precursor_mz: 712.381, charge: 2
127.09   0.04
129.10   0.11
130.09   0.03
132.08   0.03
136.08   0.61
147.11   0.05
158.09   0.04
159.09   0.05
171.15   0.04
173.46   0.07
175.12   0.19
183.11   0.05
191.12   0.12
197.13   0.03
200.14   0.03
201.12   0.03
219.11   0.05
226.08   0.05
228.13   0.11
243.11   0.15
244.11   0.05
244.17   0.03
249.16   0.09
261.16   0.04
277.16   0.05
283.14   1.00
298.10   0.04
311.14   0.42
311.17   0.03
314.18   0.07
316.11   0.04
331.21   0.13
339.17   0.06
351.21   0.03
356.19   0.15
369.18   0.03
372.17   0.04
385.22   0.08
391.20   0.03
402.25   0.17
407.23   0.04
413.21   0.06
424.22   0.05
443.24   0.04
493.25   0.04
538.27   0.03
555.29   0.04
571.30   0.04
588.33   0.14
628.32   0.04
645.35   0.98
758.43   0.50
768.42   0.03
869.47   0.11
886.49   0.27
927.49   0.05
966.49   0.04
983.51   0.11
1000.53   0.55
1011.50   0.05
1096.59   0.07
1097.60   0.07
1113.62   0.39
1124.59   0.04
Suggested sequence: FYLNQIGWAGVR
ID confidence: 0.99
Alternatives: -
Modified residues: none; Calculated monoisotopic mass: 1422.7408 Da; Bonds covered: 9 of 11; Protein match: Hydrolase, alpha/beta domain protein (HMPREF0397_0645, D5RBR0); Precursor neutral mass: 1422.747 Da
Matched peaks:
127.09   0.04 ?
129.10   0.11 ?
130.09   0.03 ?
132.08   0.03 ?
136.08   0.61 Imm-Y
147.11   0.05 ?
158.09   0.04 y1-NH3
159.09   0.05 Imm-W
171.15   0.04 ?
173.46   0.07 ?
175.12   0.19 y1
183.11   0.05 ?
191.12   0.12 ?
197.13   0.03 ?
200.14   0.03 int LN-CO
201.12   0.03 ?
219.11   0.05 ?
226.08   0.05 ?
228.13   0.11 int LN
243.11   0.15 int NQ
244.11   0.05 int GW
244.17   0.03 ?
249.16   0.09 int YL-CO
261.16   0.04 ?
277.16   0.05 int YL
283.14   1.00 a2
298.10   0.04 ?
311.14   0.42 b2
311.17   0.03 ?
314.18   0.07 y3-NH3
316.11   0.04 ?
331.21   0.13 y3
339.17   0.06 ?
351.21   0.03 ?
356.19   0.15 int LNQ
369.18   0.03 ?
372.17   0.04 int GWAG
385.22   0.08 y4-NH3
391.20   0.03 int YLN
402.25   0.17 y4
407.23   0.04 ?
413.21   0.06 int NQIG
424.22   0.05 b3
443.24   0.04 ?
493.25   0.04 ?
538.27   0.03 b4
555.29   0.04 ?
571.30   0.04 y5-NH3
588.33   0.14 y5
628.32   0.04 y6-NH3
645.35   0.98 y6
758.43   0.50 y7
768.42   0.03 ?
869.47   0.11 y8-NH3
886.49   0.27 y8
927.49   0.05 ?
966.49   0.04 ?
983.51   0.11 y9-NH3
1000.53   0.55 y9
1011.50   0.05 ?
1096.59   0.07 y10-NH3
1097.60   0.07 y10-NH3 M+1
1113.62   0.39 y10
1124.59   0.04 ?

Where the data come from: Organism: Fusobacterium nucleatum subsp. nucleatum ATCC 23726. Sample details: strain: ATCC 23726; material: cells; genome: NZ_CP028109.1. Enzyme: trypsin. How were the spectra acquired? On Orbitrap Fusion, using HCD.